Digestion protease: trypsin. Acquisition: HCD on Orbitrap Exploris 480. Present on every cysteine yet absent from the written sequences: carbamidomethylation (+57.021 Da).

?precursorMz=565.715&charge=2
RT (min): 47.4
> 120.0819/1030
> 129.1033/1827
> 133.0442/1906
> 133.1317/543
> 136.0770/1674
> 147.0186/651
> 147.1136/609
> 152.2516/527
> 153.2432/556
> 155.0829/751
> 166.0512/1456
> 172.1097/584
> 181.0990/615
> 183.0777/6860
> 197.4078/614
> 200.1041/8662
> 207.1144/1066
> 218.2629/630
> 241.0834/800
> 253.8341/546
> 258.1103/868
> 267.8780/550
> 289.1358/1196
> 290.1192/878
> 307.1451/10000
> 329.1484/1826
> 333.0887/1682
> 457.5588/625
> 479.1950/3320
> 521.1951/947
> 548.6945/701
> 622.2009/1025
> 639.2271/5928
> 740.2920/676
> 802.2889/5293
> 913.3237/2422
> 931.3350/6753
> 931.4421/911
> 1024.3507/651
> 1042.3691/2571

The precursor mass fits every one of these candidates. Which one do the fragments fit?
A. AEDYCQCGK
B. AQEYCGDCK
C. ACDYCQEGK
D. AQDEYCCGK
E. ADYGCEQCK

The answer is B.

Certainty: secure, 99%
Peak identities: 147.1136 -> y1 | 307.1451 -> y2 | 479.1950 -> y4 | 639.2271 -> y5 | 802.2889 -> y6 | 931.3350 -> y7 | 200.1041 -> b2 | 329.1484 -> b3 | 129.1033 -> y1-H2O | 289.1358 -> y2-H2O | 290.1192 -> y2-NH3 | 622.2009 -> y5-NH3 | 913.3237 -> y7-H2O | 1042.3691 -> y8-NH3 | 521.1951 -> y8-H2O++ | 183.0777 -> b2-NH3 | 172.1097 -> a2 | 258.1103 -> internal QE | 333.0887 -> internal CGD | 133.0442 -> immonium C(cam) | 136.0770 -> immonium Y